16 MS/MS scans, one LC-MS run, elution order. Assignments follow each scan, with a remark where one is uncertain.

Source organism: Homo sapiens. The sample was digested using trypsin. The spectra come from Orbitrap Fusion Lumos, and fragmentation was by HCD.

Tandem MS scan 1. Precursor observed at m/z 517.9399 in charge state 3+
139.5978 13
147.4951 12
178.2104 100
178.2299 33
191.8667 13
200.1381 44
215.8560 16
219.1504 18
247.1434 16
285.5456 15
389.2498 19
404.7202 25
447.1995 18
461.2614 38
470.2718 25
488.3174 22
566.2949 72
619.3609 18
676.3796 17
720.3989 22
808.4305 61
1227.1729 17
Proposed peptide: AKLDSSETTMVK[GG]K
Confidence: 0.80
Other contenders: AKLDSSETTMVKK[GG] (0.10)
The site of the modification is ambiguous.
Fragment matches under the best match: 389.2498: y2; 488.3174: y3; 619.3609: y4; 720.3989: y5; 200.1381: b2

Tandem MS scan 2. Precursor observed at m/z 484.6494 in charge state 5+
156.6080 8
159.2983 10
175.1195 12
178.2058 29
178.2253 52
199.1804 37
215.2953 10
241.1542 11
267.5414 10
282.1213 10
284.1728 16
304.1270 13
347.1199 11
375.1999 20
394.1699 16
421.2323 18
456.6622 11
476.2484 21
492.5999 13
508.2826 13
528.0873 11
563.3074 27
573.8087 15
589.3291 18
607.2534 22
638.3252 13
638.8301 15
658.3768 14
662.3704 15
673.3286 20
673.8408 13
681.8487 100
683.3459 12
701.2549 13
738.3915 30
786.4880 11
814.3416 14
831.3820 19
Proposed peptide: DKEC[Carbamidomethyl]GQLLISENQK[GG]VAAHHK
Confidence: 0.90
Other contenders: none found
Calculated mass: 2418.2074 Da
Share of listed intensity explained: 47%
Fragment matches: 284.1728: y2; 421.2323: y3; 563.3074: y5; 662.3704: y6; 573.8087: y9++; 638.3252: y10++; 681.8487: y11++; 738.3915: y12++; 492.5999: y12+++; 831.3820: b7; 508.2826: y8-NH3++; 673.3286: y11-NH3++; 701.2549: b6-NH3; 814.3416: b7-NH3; 638.8301: y10++ isotope

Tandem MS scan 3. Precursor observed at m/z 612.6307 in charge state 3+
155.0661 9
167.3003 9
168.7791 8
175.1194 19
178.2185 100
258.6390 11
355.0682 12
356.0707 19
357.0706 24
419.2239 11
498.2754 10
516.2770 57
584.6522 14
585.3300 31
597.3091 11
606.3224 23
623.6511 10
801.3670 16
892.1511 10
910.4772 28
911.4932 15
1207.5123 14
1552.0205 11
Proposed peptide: K[GG]QAEETYENIPGQSK
Confidence: 0.90
Other contenders: none found
Calculated mass: 1834.8697 Da
Share of listed intensity explained: 25%
Fragment matches: 419.2239: y4; 516.2770: y5; 258.6390: y5++; 801.3670: b6; 1207.5123: b9; 498.2754: y5-H2O

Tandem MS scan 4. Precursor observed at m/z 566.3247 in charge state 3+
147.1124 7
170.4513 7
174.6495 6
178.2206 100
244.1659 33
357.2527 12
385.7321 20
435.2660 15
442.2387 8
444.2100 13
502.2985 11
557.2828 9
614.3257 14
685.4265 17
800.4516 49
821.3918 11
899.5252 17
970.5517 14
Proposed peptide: K[GG]IDQKAVDSQILPK
Confidence: 0.55
Other contenders: KIDQK[GG]AVDSQILPK (0.40)
The site of the modification is ambiguous.
Fragment matches under the best match: 147.1124: y1; 244.1659: y2; 357.2527: y3; 685.4265: y6; 800.4516: y7; 899.5252: y8; 970.5517: y9; 614.3257: b10++; 444.2100: internal-DSQI

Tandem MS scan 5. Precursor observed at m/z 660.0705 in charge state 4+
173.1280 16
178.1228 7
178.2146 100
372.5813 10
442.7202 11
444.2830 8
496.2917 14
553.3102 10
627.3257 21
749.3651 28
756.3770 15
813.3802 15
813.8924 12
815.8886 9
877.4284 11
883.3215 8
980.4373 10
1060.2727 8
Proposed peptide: RPLEMEQQQAYRPEMK[GG]TEMK
Confidence: 0.70
Other contenders: RPLEMEQQQAYRPEMKTEMK[GG] (0.20)
The site of the modification is ambiguous.
Fragment matches under the best match: 749.3651: y11++; 813.3802: y12++; 877.4284: y13++; 496.2917: b4; 627.3257: b5; 756.3770: b6; 442.7202: b7++

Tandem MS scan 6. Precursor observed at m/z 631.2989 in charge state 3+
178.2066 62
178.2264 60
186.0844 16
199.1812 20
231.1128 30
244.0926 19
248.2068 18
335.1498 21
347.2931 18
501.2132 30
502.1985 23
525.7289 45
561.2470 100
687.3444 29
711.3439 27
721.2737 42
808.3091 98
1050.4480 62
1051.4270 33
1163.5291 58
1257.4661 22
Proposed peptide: QFENPIIK[GG]SC[Carbamidomethyl]PEC[Carbamidomethyl]R
Confidence: 0.99
Other contenders: none found
Calculated mass: 1890.8717 Da
Share of listed intensity explained: 67%
Fragment matches: 335.1498: y2; 561.2470: y4; 721.2737: y5; 808.3091: y6; 1050.4480: y7; 525.7289: y7++; 1163.5291: y8; 687.3444: y10++; 501.2132: b4-H2O; 502.1985: b4-NH3; 711.3439: b6-H2O; 244.0926: internal-EN

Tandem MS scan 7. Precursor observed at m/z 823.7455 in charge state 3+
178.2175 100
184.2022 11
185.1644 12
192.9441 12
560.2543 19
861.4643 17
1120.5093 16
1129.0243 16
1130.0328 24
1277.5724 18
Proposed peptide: IVPGNEK[GG]QIVGTPVNSEDSDTR
Confidence: 0.60
Other contenders: none found
Fragment matches: 560.2543: y10++; 1277.5724: y12; 1129.0243: y20++; 1120.5093: y20-NH3++; 185.1644: a2

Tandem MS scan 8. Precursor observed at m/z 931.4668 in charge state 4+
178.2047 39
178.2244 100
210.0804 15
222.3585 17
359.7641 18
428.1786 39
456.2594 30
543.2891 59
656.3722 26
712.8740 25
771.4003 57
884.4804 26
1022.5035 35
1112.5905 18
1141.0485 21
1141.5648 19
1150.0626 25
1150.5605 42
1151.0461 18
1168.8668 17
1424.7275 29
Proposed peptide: ILEQNK[GG]NQKEATNTTSEPSAPSQDLLDLSPSPR
Confidence: 0.50
Other contenders: ILEQNKNQK[GG]EATNTTSEPSAPSQDLLDLSPSPR (0.40)
The site of the modification is ambiguous.
Fragment matches under the best match: 456.2594: y4; 543.2891: y5; 656.3722: y6; 771.4003: y7; 884.4804: y8; 1112.5905: y10; 1424.7275: y13; 712.8740: y13++; 1022.5035: b17++; 1150.0626: b20++; 1141.0485: b20-H2O++; 428.1786: internal-PSQD; 1150.5605: b20++ isotope

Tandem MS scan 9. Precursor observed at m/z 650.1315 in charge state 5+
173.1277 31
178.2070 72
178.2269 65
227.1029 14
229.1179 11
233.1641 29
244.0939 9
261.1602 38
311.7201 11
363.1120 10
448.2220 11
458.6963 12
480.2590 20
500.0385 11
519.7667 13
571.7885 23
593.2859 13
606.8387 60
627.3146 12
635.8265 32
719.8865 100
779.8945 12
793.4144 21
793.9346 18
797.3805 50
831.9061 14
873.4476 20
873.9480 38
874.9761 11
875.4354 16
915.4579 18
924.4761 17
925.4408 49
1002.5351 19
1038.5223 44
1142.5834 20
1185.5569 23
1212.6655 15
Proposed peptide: NALKQETEVELYNEFPEPIKLDK[GG]NDR
Confidence: 0.30
Other contenders: NALKQETEVELYNEFPEPIK[GG]LDKNDR (0.30)
The site of the modification is ambiguous.
Fragment matches under the best match: 1002.5351: y7; 1212.6655: y9; 606.8387: y9++; 719.8865: y11++; 480.2590: y11+++; 793.4144: y12++; 1142.5834: b10; 571.7885: b10++

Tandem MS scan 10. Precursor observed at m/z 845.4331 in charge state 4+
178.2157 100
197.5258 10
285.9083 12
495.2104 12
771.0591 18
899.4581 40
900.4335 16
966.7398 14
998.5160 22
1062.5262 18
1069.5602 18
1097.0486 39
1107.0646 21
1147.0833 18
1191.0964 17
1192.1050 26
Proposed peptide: MASQFQIHHLGHPQPILMGSVAVGSGLSWHR
Confidence: 0.60
Other contenders: none found
Fragment matches: 899.4581: y8; 998.5160: y9; 1069.5602: y10; 1062.5262: b19++; 1191.0964: b22++; 1097.0486: b20-H2O++; 1147.0833: b21-NH3++

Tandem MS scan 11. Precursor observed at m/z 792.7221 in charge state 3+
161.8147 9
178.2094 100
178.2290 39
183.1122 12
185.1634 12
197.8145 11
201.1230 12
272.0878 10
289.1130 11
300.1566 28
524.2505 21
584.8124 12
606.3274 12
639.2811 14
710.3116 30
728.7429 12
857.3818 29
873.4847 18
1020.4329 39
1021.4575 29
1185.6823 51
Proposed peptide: VTYK[GG]APVPTGEVYFADSFDR
Confidence: 0.90
Other contenders: none found
Calculated mass: 2375.1434 Da
Share of listed intensity explained: 37%
Fragment matches: 524.2505: y4; 639.2811: y5; 710.3116: y6; 857.3818: y7; 1020.4329: y8; 201.1230: b2; 606.3274: b4; 873.4847: b7; 183.1122: b2-H2O

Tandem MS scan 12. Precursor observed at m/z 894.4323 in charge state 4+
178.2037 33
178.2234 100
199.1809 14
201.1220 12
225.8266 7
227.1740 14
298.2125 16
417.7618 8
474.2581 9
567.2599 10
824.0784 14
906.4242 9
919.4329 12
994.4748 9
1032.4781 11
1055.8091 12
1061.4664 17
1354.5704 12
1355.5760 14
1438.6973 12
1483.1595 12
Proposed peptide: LIALSIDSVEDHLAWSK[GG]DINAYNC[Carbamidomethyl]EEPTEK
Confidence: 0.60
Other contenders: none found
Fragment matches: 474.2581: y4; 1354.5704: y11; 227.1740: b2; 298.2125: b3; 199.1809: a2; 1355.5760: y11 isotope

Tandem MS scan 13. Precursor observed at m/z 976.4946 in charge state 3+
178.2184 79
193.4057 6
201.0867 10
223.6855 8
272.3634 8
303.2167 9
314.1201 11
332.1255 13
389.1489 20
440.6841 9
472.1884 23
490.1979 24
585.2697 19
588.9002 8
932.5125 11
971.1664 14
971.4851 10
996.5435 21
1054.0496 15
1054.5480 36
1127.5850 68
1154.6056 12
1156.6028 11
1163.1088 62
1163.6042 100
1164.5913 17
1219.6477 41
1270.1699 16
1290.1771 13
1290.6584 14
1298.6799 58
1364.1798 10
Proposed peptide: [Acetyl]-ASMGTLAFDEYGRPFLIIK[GG]DQDRK
Confidence: 0.90
Other contenders: none found
Calculated mass: 2926.4647 Da
Share of listed intensity explained: 72%
Fragment matches: 303.2167: y2; 996.5435: y15++; 1054.0496: y16++; 1127.5850: y17++; 1163.1088: y18++; 1219.6477: y19++; 1270.1699: y20++; 1298.6799: y21++; 201.0867: b2; 332.1255: b3; 389.1489: b4; 490.1979: b5; 1290.1771: y21-NH3++; 314.1201: b3-H2O; 472.1884: b5-H2O; 585.2697: b6-H2O; 1054.5480: y16++ isotope; 1163.6042: y18++ isotope

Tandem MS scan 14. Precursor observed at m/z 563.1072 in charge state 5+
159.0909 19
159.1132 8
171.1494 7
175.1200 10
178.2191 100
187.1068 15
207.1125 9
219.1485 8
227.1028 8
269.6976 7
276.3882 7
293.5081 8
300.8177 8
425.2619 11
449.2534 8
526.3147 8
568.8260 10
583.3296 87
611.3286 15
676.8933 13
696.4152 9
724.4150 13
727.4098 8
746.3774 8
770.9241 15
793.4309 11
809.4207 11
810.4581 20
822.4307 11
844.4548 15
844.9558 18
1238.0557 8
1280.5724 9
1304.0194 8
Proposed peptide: FSVLLLHGIRFSSETWQNLGTLHR
Confidence: 0.90
Other contenders: none found
Calculated mass: 2810.4980 Da
Share of listed intensity explained: 48%
Fragment matches: 175.1200: y1; 425.2619: y3; 526.3147: y4; 583.3296: y5; 696.4152: y6; 810.4581: y7; 844.4548: b15++; 793.4309: y7-NH3; 676.8933: b12-H2O++; 207.1125: a2; 159.1132: internal-SV-CO; 187.1068: internal-SV; 159.0909: imm(W); 844.9558: b15++ isotope

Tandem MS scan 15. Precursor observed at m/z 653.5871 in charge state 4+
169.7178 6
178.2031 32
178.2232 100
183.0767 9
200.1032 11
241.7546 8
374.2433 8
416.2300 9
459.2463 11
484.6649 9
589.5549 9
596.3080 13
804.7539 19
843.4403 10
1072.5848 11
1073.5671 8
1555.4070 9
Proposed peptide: AQGPLAM[Oxidation]LQHFDTIYSILHHFR
Confidence: 0.60
Other contenders: none found
Fragment matches: 459.2463: y3; 596.3080: y4; 1072.5848: y8; 843.4403: y13++; 804.7539: y20+++; 200.1032: b2; 183.0767: b2-NH3

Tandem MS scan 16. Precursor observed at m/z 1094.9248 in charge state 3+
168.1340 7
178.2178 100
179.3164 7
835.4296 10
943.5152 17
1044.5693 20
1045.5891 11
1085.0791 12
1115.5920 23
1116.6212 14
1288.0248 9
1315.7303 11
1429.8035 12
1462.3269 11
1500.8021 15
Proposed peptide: KAAIISAEGDSK[GG]AAELIANSLATAGDGLIELR
Confidence: 0.45
Other contenders: K[GG]AAIISAEGDSKAAELIANSLATAGDGLIELR (0.15)
The site of the modification is ambiguous.
Fragment matches under the best match: 943.5152: y9; 1044.5693: y10; 1115.5920: y11; 1315.7303: y13; 1500.8021: y15; 835.4296: b16++